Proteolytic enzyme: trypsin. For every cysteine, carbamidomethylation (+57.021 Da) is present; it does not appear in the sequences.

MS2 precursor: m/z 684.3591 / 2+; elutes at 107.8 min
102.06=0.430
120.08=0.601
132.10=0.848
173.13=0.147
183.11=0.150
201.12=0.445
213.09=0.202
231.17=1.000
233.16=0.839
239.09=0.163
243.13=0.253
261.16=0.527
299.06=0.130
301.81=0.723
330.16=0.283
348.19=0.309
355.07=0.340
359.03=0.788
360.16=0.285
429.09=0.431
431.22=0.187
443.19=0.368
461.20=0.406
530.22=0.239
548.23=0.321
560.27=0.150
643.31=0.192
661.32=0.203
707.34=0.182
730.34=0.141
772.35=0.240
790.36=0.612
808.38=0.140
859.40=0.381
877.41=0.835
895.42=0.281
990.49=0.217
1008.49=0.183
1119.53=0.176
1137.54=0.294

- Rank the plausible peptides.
  FLSPDFTSLEVL - 0.99

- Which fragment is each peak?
  132.10,y1
231.17,y2
261.16,b2
348.19,b3
560.27,b5
707.34,b6
808.38,b7
895.42,b8
1008.49,b9
1137.54,b10
790.36,b7-18
877.41,b8-18
990.49,b9-18
1119.53,b10-18
233.16,a2
173.13,internal LS-28
183.11,internal LS-18
201.12,internal LS
213.09,internal PD
243.13,internal LE
330.16,internal SLE
360.16,internal PDF
431.22,internal TSLE
461.20,internal PDFT
548.23,internal PDFTS
661.32,internal PDFTSL
102.06,imm(E)
120.08,imm(F)

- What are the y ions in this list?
  y1 and y2.

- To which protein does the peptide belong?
  Dipeptidyl peptidase 3 (SMACR_04358, A0A8S9A2N1), residues 431 to 442.